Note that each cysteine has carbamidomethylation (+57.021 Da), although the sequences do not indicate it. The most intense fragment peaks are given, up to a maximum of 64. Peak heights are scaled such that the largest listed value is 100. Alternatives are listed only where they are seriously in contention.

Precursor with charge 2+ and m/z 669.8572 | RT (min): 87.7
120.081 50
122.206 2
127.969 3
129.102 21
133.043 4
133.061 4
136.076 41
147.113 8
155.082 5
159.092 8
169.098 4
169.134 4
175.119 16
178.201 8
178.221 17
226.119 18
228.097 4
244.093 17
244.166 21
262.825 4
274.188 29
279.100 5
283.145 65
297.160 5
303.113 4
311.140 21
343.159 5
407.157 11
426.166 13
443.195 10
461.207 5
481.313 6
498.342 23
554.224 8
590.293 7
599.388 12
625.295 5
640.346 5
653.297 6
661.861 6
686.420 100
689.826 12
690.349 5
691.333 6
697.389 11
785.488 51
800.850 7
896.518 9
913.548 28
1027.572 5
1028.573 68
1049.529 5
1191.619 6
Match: FYN(deam)QVSTPLLR - 0.99
Modified residues: deamidation on N3
Formula: C62H95N15O18
Calculated monoisotopic mass: 1337.6980 Da
Explained intensity: 68%
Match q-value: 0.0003
Observed mass: 1337.700 Da
Stretches of unproven order: F1-Y2, P8-L10
Ion assignments:
120.081 50 immonium F
122.206 2 unknown
127.969 3 unknown
129.102 21 unknown
133.043 4 unknown
133.061 4 unknown
136.076 41 immonium Y
147.113 8 unknown
155.082 5 unknown
159.092 8 unknown
169.098 4 unknown
169.134 4 unknown
175.119 16 y1
178.201 8 unknown
178.221 17 unknown
226.119 18 unknown
228.097 4 unknown
244.093 17 int(N(deam)Q)
244.166 21 unknown
262.825 4 unknown
274.188 29 unknown
279.100 5 int(YN(deam))
283.145 65 a2
297.160 5 unknown
303.113 4 unknown
311.140 21 b2
343.159 5 int(N(deam)QV)
407.157 11 int(YN(deam)Q)
426.166 13 b3
443.195 10 unknown
461.207 5 unknown
481.313 6 y4-NH3
498.342 23 y4
554.224 8 b4
590.293 7 unknown
599.388 12 y5
625.295 5 a5
640.346 5 unknown
653.297 6 b5
661.861 6 unknown
686.420 100 y6
689.826 12 unknown
690.349 5 unknown
691.333 6 unknown
697.389 11 unknown
785.488 51 y7
800.850 7 unknown
896.518 9 y8-NH3
913.548 28 y8
1027.572 5 unknown
1028.573 68 y9
1049.529 5 unknown
1191.619 6 unknown

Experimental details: Species sampled: Macaca mulatta. Recorded for this sample: material: depleted plasma; health: cortical injury of primary motor cortex; time: 14 days after injury (before second infusion). Proteolysis was carried out with trypsin. The instrument was Orbitrap Fusion Lumos, and the fragmentation method was HCD.